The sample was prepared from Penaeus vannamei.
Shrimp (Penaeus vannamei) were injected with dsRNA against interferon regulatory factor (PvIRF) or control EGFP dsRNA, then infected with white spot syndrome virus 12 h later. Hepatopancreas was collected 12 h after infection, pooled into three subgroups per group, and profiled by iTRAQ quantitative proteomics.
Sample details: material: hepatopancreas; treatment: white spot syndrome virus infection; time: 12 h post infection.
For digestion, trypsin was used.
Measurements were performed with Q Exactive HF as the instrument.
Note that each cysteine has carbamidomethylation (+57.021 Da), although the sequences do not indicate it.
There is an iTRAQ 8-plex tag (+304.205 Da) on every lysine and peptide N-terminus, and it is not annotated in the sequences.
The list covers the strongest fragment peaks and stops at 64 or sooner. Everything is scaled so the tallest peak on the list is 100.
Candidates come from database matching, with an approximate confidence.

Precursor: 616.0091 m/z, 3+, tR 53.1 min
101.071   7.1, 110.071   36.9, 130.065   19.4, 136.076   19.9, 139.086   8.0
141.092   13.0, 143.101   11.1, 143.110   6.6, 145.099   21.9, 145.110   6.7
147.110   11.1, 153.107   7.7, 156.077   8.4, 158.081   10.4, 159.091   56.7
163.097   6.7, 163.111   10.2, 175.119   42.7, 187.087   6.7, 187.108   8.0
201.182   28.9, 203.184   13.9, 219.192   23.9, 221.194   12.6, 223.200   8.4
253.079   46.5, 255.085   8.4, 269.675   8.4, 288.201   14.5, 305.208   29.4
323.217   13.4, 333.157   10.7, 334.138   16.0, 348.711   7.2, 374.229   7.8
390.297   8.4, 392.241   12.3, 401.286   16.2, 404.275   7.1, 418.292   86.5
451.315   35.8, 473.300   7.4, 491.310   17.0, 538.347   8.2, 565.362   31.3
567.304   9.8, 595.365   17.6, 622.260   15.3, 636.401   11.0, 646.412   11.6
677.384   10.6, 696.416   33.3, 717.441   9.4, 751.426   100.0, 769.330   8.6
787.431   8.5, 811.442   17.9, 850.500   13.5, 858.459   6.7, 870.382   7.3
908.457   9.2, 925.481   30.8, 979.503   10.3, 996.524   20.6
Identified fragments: imm(H) = 110.071 | y1 = 175.119 | y4^2+ = 269.675 | y2 = 288.201 | internal-FAD = 334.138 | y6^2+ = 348.711 | a1 = 390.297 | y3 = 401.286 | b1 = 418.292 | y4 = 538.347 | b2 = 565.362 | y5 = 595.365 | b3 = 636.401 | y6 = 696.416 | b4 = 751.426 | y7 = 811.442 | b5 = 850.500 | y8-NH3 = 908.457 | y8 = 925.481 | y9-NH3 = 979.503 | y9 = 996.524
Putative peptide: LFADVANDTGHLLR
Estimated confidence: very strong, 99%
Also possible: nothing close
Molecular formula: C75[13C]7H132N23[15N]O24 | Cleavages seen: 13 of 13 | From protein: Putative UPF0420 protein C16orf58-like isoform X1 (C7M84_008588, A0A3R7QNG3) | Protein positions: 318-331 | Organism: Penaeus vannamei | Neutral mass: 1845.005 Da | Stretches of unproven order: none